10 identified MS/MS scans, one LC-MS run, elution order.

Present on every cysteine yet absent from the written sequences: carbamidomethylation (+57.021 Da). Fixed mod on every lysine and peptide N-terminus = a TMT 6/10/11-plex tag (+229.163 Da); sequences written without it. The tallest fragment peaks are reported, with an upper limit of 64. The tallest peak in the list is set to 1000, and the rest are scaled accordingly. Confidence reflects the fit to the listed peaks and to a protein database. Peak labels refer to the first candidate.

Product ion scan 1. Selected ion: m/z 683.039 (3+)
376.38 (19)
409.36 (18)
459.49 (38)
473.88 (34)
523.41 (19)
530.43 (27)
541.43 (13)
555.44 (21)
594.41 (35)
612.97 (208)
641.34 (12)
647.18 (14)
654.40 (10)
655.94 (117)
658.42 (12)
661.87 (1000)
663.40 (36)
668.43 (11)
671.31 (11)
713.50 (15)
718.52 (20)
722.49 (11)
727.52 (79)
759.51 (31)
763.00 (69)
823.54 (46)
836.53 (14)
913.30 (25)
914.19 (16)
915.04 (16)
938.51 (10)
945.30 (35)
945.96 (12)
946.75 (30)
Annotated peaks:
| m/z | ion |
|---|---|
| 594.41 | y3 |
| 823.54 | y5 |
| 946.75 | b4 |
| 473.88 | b4 2+ |
| 555.44 | b5 2+ |
| 612.97 | b6 2+ |
| 663.40 | b7 2+ |
| 727.52 | b8 2+ |
| 763.00 | b9 2+ |
| 718.52 | b8-H2O 2+ |
Candidate peptides: {"KTEEYDTQAM[Oxidation]K": "almost certain"}
Calculated monoisotopic mass: 2046.0912 Da
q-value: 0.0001
Neutral mass: 2046.095 Da

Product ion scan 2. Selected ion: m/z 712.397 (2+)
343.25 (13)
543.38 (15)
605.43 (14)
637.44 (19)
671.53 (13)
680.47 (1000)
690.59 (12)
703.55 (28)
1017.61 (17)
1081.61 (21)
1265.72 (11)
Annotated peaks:
| m/z | ion |
|---|---|
| 605.43 | y3 |
| 1081.61 | y7 |
| 343.25 | b1 |
| 543.38 | b3 |
| 703.55 | precursor-H2O 2+ |
Candidate peptides: {"IAEM[Oxidation]ETQK": "highly likely"}
Calculated monoisotopic mass: 1422.7794 Da
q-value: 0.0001
Neutral mass: 1422.779 Da

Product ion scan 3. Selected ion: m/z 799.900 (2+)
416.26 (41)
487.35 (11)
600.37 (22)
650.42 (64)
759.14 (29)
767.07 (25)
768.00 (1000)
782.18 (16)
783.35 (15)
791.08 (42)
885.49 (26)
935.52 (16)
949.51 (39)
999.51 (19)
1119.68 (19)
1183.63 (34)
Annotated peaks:
| m/z | ion |
|---|---|
| 650.42 | y3 |
| 999.51 | y6 |
| 1183.63 | y8 |
| 416.26 | b2 |
| 487.35 | b3 |
| 600.37 | b4 |
| 949.51 | b7 |
| 791.08 | precursor-H2O 2+ |
Candidate peptides: {"ADALSM[Oxidation]DNCK": "highly likely"}
Calculated monoisotopic mass: 1597.7846 Da
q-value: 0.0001
Neutral mass: 1597.785 Da

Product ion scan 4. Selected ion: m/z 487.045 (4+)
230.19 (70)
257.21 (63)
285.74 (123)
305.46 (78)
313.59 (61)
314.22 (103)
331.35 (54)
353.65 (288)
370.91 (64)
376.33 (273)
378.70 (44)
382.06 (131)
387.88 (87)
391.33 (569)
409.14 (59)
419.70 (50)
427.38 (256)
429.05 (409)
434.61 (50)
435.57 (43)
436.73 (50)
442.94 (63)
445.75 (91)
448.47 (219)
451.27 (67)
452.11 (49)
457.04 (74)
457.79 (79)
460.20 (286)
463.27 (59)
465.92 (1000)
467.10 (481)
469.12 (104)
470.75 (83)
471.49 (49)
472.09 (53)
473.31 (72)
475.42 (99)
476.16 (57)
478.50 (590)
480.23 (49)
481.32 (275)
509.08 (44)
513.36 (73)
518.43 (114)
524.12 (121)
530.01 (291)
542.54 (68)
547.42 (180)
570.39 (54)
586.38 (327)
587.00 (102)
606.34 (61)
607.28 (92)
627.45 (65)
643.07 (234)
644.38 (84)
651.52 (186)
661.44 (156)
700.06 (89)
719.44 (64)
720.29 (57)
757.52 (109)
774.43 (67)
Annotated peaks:
| m/z | ion |
|---|---|
| 376.33 | y1 |
| 547.42 | y3 |
| 661.44 | y4 |
| 774.43 | y5 |
| 387.88 | y5 2+ |
| 651.52 | y9 2+ |
| 448.47 | b4 2+ |
| 530.01 | b5 2+ |
| 586.38 | b6 2+ |
| 391.33 | b6 3+ |
| 643.07 | b7 2+ |
| 429.05 | b7 3+ |
| 700.06 | b8 2+ |
| 627.45 | b2-NH3 |
| 644.38 | b2 or y4-NH3 |
Candidate peptides: {"KGNHYILNGNK": "almost certain"}
Calculated monoisotopic mass: 1944.1514 Da
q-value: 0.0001
Neutral mass: 1944.151 Da

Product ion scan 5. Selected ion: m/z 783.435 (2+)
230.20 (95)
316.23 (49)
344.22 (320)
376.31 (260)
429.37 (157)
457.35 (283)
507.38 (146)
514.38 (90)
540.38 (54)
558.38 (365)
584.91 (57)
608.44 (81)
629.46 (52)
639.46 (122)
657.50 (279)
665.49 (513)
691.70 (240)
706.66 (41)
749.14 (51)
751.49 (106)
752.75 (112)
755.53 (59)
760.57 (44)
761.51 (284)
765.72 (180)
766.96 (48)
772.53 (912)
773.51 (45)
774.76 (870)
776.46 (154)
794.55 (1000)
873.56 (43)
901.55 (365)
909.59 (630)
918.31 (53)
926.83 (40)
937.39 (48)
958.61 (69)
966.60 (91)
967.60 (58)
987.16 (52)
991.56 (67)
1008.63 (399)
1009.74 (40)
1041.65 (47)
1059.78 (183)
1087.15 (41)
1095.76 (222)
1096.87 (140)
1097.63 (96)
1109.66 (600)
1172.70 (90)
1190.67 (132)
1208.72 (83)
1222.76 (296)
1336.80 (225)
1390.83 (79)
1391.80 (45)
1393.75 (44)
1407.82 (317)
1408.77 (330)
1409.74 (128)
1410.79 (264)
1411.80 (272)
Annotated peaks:
| m/z | ion |
|---|---|
| 376.31 | y1 |
| 507.38 | y2 |
| 608.44 | y3 |
| 665.49 | y4 |
| 794.55 | y5 |
| 909.59 | y6 |
| 1008.63 | y7 |
| 1109.66 | y8 |
| 1222.76 | y9 |
| 344.22 | b1 |
| 457.35 | b2 |
| 558.38 | b3 |
| 657.50 | b4 |
| 772.53 | b5 |
| 901.55 | b6 |
| 958.61 | b7 |
| 1059.78 | b8 |
| 1190.67 | b9 |
| 776.46 | y5-H2O |
| 991.56 | y7-NH3 |
| 540.38 | b3-H2O |
| 639.46 | b4-H2O |
| 755.53 | b5-NH3 |
| 1041.65 | b8-H2O |
| 1172.70 | b9-H2O |
| 316.23 | a1 |
| 429.37 | a2 |
| 629.46 | a4 |
| 873.56 | a6 |
| 774.76 | precursor-H2O 2+ |
| 773.51 | b5 M+1 |
| 1009.74 | y7 M+1 |
Candidate peptides: {"NLTVDEGTMK": "almost certain"}
Calculated monoisotopic mass: 1564.8536 Da
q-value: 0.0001
Neutral mass: 1564.855 Da

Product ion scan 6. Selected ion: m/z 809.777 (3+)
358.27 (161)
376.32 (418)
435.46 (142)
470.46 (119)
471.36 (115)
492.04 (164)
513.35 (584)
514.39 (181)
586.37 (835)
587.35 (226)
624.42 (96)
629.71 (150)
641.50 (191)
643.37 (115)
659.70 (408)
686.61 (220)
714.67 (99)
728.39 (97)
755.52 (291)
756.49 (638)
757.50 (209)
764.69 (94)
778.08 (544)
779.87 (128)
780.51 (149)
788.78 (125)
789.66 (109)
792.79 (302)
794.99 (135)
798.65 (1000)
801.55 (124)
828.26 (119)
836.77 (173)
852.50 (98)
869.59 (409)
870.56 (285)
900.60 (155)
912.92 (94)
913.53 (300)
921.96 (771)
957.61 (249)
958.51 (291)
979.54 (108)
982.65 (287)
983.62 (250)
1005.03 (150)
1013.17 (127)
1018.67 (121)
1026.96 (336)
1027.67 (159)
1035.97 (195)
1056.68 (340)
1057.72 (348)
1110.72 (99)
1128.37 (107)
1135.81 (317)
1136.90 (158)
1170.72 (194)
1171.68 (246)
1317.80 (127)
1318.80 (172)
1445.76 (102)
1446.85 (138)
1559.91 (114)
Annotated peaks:
| m/z | ion |
|---|---|
| 376.32 | y1 |
| 513.35 | y2 |
| 641.50 | y3 |
| 755.52 | y4 |
| 869.59 | y5 |
| 435.46 | y5 2+ |
| 982.65 | y6 |
| 492.04 | y6 2+ |
| 1110.72 | y7 |
| 629.71 | y8 2+ |
| 686.61 | y9 2+ |
| 764.69 | y11 2+ |
| 921.96 | y15 2+ |
| 1035.97 | y17 2+ |
| 358.27 | b1 |
| 586.37 | b3 |
| 643.37 | b4 |
| 756.49 | b5 |
| 900.60 | b7 |
| 957.61 | b8 |
| 1056.68 | b9 |
| 1170.72 | b10 |
| 1317.80 | b11 |
| 659.70 | b11 2+ |
| 1445.76 | b12 |
| 779.87 | b13 2+ |
| 1026.96 | b17 2+ |
| 624.42 | y3-NH3 |
| 852.50 | y5-NH3 |
| 714.67 | b12-H2O 2+ |
| 514.39 | y2 M+1 |
| 587.35 | b3 M+1 |
| 757.50 | b5 M+1 |
| 870.56 | y5 M+1 |
Candidate peptides: {"QIDGIGSGVNFQLNNQHK": "almost certain"}
Calculated monoisotopic mass: 2426.3072 Da
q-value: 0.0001
Neutral mass: 2426.309 Da

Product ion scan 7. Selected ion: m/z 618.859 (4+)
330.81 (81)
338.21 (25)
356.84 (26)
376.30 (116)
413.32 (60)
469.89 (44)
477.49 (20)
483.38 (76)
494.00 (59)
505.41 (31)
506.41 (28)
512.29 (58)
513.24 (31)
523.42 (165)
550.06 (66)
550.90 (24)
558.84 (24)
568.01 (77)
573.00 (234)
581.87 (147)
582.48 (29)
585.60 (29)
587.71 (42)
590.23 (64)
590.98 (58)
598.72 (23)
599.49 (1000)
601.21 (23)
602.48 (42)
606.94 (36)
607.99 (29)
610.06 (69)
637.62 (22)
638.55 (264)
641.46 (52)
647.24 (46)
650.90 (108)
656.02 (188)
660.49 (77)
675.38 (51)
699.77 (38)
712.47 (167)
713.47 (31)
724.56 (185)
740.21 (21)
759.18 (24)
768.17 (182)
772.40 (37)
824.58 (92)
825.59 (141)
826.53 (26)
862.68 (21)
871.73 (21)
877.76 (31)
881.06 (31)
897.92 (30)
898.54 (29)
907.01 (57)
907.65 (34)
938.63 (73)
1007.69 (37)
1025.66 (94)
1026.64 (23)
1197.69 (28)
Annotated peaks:
| m/z | ion |
|---|---|
| 376.30 | y1 |
| 523.42 | y2 |
| 660.49 | y3 |
| 330.81 | y3 2+ |
| 1197.69 | y9 |
| 599.49 | y9 2+ |
| 656.02 | y10 2+ |
| 724.56 | y11 2+ |
| 768.17 | y12 2+ |
| 824.58 | y13 2+ |
| 881.06 | y14 2+ |
| 712.47 | b5 |
| 825.59 | b6 |
| 938.63 | b7 |
| 1025.66 | b8 |
| 581.87 | b9 2+ |
| 638.55 | b10 2+ |
| 871.73 | b15 2+ |
| 650.90 | b17 3+ |
| 505.41 | y2-H2O |
| 1007.69 | b8-H2O |
| 573.00 | b9-H2O 2+ |
| 826.53 | b6 M+1 |
| 1026.64 | b8 M+1 |
Candidate peptides: {"TPNGLILSHLPNGPTAHFK": "almost certain"}
Calculated monoisotopic mass: 2471.4055 Da
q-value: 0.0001
Neutral mass: 2471.407 Da

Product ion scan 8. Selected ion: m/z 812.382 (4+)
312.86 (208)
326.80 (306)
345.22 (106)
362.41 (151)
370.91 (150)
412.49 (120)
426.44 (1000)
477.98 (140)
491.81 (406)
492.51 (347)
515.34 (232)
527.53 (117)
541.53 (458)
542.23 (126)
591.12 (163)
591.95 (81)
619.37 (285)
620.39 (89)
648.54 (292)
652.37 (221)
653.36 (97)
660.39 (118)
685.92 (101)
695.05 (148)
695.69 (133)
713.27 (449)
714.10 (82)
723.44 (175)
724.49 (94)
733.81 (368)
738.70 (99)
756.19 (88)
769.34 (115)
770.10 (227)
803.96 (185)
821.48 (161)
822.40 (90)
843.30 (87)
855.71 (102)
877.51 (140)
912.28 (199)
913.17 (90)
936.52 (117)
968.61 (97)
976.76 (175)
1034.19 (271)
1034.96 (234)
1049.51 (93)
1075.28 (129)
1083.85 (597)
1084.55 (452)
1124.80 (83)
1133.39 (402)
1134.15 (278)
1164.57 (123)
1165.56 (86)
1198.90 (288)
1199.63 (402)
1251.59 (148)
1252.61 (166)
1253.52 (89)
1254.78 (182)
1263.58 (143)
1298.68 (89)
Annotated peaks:
| m/z | ion |
|---|---|
| 619.37 | y5 |
| 821.48 | y7 |
| 936.52 | y8 |
| 1049.51 | y9 |
| 1164.57 | y10 |
| 1251.59 | y11 |
| 738.70 | y13 2+ |
| 855.71 | y15 2+ |
| 912.28 | y16 2+ |
| 976.76 | y17 2+ |
| 1034.19 | y18 2+ |
| 1083.85 | y19 2+ |
| 1133.39 | y20 2+ |
| 1198.90 | y21 2+ |
| 345.22 | b1 |
| 515.34 | b3 |
| 652.37 | b4 |
| 326.80 | b4 2+ |
| 723.44 | b5 |
| 362.41 | b5 2+ |
| 426.44 | b6 2+ |
| 491.81 | b7 2+ |
| 541.53 | b8 2+ |
| 591.12 | b9 2+ |
| 648.54 | b10 2+ |
| 713.27 | b11 2+ |
| 769.34 | b12 2+ |
| 843.30 | b13 2+ |
| 733.81 | b18 3+ |
| 695.05 | y12 2+ or b17 3+ |
| 620.39 | y5 M+1 |
| 653.36 | b4 M+1 |
| 724.49 | b5 M+1 |
| 822.40 | y7 M+1 |
| 1165.56 | y10 M+1 |
Candidate peptides: {"DLGHAQMVVDELFSSHSDLDSDSELDR": "almost certain"}
Calculated monoisotopic mass: 3245.4986 Da
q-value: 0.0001
Neutral mass: 3245.499 Da

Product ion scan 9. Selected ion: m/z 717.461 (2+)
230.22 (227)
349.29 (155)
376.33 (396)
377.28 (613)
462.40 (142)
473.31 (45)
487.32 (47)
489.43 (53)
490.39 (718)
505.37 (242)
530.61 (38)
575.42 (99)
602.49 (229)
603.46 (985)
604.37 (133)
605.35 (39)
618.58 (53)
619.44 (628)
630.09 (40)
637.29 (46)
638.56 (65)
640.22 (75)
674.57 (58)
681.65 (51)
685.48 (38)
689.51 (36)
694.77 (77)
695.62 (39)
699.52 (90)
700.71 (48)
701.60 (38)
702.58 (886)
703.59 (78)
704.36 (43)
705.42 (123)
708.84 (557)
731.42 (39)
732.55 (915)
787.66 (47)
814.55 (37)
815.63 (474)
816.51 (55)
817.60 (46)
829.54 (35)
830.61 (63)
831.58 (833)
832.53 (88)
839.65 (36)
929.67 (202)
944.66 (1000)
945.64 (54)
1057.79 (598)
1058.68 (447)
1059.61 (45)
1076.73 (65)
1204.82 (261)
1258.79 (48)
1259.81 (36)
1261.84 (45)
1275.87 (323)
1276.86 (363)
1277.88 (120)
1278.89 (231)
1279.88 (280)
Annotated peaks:
| m/z | ion |
|---|---|
| 376.33 | y1 |
| 505.37 | y2 |
| 619.44 | y3 |
| 732.55 | y4 |
| 831.58 | y5 |
| 944.66 | y6 |
| 1057.79 | y7 |
| 377.28 | b1 |
| 490.39 | b2 |
| 603.46 | b3 |
| 702.58 | b4 |
| 815.63 | b5 |
| 929.67 | b6 |
| 487.32 | y2-H2O |
| 602.49 | y3-NH3 |
| 814.55 | y5-NH3 |
| 685.48 | b4-NH3 |
| 349.29 | a1 |
| 462.40 | a2 |
| 575.42 | a3 |
| 674.57 | a4 |
| 787.66 | a5 |
| 708.84 | precursor-H2O 2+ |
| 604.37 | b3 M+1 |
| 703.59 | b4 M+1 |
| 816.51 | b5 M+1 |
| 832.53 | y5 M+1 |
| 945.64 | y6 M+1 |
Candidate peptides: {"FILVLNEK": "almost certain"}
Calculated monoisotopic mass: 1432.9059 Da
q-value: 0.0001
Neutral mass: 1432.907 Da

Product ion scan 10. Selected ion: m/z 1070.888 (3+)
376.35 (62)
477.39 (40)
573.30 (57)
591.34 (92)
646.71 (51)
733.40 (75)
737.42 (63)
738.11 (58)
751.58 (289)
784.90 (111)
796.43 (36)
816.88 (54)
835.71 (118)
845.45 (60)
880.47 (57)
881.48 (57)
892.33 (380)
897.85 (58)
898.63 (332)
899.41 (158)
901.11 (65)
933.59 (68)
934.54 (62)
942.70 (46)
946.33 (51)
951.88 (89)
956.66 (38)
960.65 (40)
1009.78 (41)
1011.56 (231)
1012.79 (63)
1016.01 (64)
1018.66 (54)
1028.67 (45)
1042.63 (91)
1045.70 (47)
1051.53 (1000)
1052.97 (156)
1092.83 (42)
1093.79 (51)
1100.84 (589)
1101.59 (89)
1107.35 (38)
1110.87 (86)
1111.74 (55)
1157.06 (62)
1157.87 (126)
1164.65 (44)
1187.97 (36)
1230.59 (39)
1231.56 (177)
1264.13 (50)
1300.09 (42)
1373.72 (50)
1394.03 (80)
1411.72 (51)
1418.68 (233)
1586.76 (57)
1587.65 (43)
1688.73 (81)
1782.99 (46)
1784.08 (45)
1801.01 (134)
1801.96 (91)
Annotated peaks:
| m/z | ion |
|---|---|
| 477.39 | y2 |
| 591.34 | y3 |
| 751.58 | y4 |
| 898.63 | y5 |
| 1011.56 | y6 |
| 1110.87 | y7 |
| 1586.76 | b11 |
| 1801.01 | b13 |
| 901.11 | b13 2+ |
| 951.88 | b14 2+ |
| 1100.84 | b17 2+ |
| 1418.68 | b22 2+ |
| 1093.79 | y7-NH3 |
| 1394.03 | y10-NH3 |
| 784.90 | b11-H2O 2+ |
| 835.71 | b12-H2O 2+ |
| 1782.99 | b13-H2O |
| 892.33 | b13-H2O 2+ |
| 942.70 | b14-H2O 2+ |
| 1111.74 | y7 M+1 |
| 1587.65 | b11 M+1 |
| 1784.08 | b13-H2O M+1 |
| 1801.96 | b13 M+1 |
Candidate peptides: {"FDTLCDLYDTLTITQAVIFCNTK": "highly likely"}
Calculated monoisotopic mass: 3209.6394 Da
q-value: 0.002
Neutral mass: 3209.642 Da

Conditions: Sample species: Homo sapiens. Experimental condition: run type: fraction series; strain: Jurkat; material: cells; health: T-cell acute lymphoblastic leukemia cell line; time: 4 hours; tmt channels: vehicle (DMSO) x3, ALV1 1 µM, ALV2 1 µM; fraction: 11. Proteins were proteolysed with trypsin. Fragment spectra were generated by CID and measured on Orbitrap Fusion Lumos. MS2 resolution: low (0.5 m/z tolerance).